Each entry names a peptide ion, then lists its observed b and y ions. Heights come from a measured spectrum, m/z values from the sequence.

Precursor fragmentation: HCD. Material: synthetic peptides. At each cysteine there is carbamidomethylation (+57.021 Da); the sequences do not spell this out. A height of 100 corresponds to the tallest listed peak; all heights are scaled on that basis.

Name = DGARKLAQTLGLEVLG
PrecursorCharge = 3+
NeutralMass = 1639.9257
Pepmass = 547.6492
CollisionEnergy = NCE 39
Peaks
173.056	5% (b2)
189.123	100% (y2)
400.194	7% (b4)
420.738	9% (b8(2+))
471.262	10% (b9(2+))
527.804	13% (b10(2+))
556.315	31% (b11(2+))
612.857	28% (b12(2+))
641.373	14% (b6)
677.378	39% (b13(2+))
712.410	15% (b7)
840.469	20% (b8)
941.516	10% (b9)
1054.600	12% (b10)
1111.622	15% (b11)
//

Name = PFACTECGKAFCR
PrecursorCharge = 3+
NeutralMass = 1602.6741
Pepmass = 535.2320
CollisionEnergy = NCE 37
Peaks
175.119	41% (y1)
245.128	39% (b2)
316.166	17% (b3)
335.150	18% (y2)
341.179	3% (y5(2+))
369.689	5% (y6(2+))
449.705	29% (y7(2+))
476.196	5% (b4)
482.218	51% (y3)
514.226	9% (y8(2+))
553.255	100% (y4)
564.750	29% (y9(2+))
577.244	3% (b5)
644.765	49% (y10(2+))
680.284	37% (y11(2+))
738.372	76% (y6)
753.818	22% (y12(2+))
898.402	74% (y7)
1027.445	49% (y8)
1128.492	60% (y9)
1288.523	15% (y10)
1359.560	4% (y11)
//

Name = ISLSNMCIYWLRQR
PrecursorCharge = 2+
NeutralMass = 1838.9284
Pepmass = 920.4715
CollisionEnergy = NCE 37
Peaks
175.119	96% (y1)
201.123	100% (b2)
459.279	20% (y3)
572.363	28% (y4)
663.334	22% (y9(2+))
763.871	37% (y11(2+))
863.929	49% (y13(2+))
921.505	35% (y6)
//

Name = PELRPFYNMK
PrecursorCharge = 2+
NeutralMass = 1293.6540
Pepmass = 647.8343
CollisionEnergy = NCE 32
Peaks
147.113	95% (y1)
227.103	29% (b2)
278.153	49% (y2)
370.708	7% (b6(2+))
392.196	21% (y3)
452.240	18% (b7(2+))
496.288	37% (b4)
509.261	79% (b8(2+))
534.787	62% (y8(2+))
555.260	7% (y4)
740.409	18% (b6)
799.381	25% (y6)
903.472	46% (b7)
955.482	11% (y7)
1017.515	100% (b8)
1068.566	25% (y8)
1148.556	35% (b9)
1197.609	7% (y9)
//

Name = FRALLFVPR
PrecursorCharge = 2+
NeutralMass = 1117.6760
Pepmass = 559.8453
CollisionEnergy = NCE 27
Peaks
175.119	100% (y1)
272.172	32% (y2)
304.177	19% (b2)
518.309	23% (y4)
744.477	23% (y6)
748.450	23% (b6)
815.514	80% (y7)
847.519	66% (b7)
944.572	34% (b8)
//

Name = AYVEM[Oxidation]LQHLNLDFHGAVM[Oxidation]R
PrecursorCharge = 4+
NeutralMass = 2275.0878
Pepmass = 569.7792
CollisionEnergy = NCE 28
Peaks
175.119	2% (y1)
235.108	47% (b2)
334.176	4% (b3)
343.674	16% (y6(2+))
417.208	38% (y7(2+))
421.223	1% (y3)
474.721	1% (y8(2+))
475.907	5% (y12(3+))
492.260	2% (y4)
549.281	30% (y5)
556.288	9% (y14(3+))
588.285	7% (y10(2+))
605.299	25% (y15(3+))
644.827	8% (y11(2+))
648.314	54% (y16(3+))
681.336	100% (y17(3+))
686.340	7% (y6)
713.356	17% (y12(2+))
735.691	11% (y18(3+))
777.386	4% (y13(2+))
833.409	4% (y7)
833.928	8% (y14(2+))
907.445	4% (y15(2+))
948.436	2% (y8)
//

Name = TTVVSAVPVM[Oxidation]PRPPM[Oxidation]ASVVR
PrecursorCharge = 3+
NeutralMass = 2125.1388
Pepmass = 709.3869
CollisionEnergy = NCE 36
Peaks
175.119	36% (y1)
203.103	71% (b2)
302.171	48% (b3)
401.239	9% (b4)
531.325	23% (y5)
559.309	12% (b6)
563.313	20% (y10(2+))
636.831	5% (y11(2+))
686.365	7% (y12(2+))
734.892	100% (y13(2+))
784.426	28% (y14(2+))
819.945	25% (y15(2+))
863.461	71% (y16(2+))
912.995	38% (y17(2+))
962.529	7% (y18(2+))
1272.655	4% (y11)
//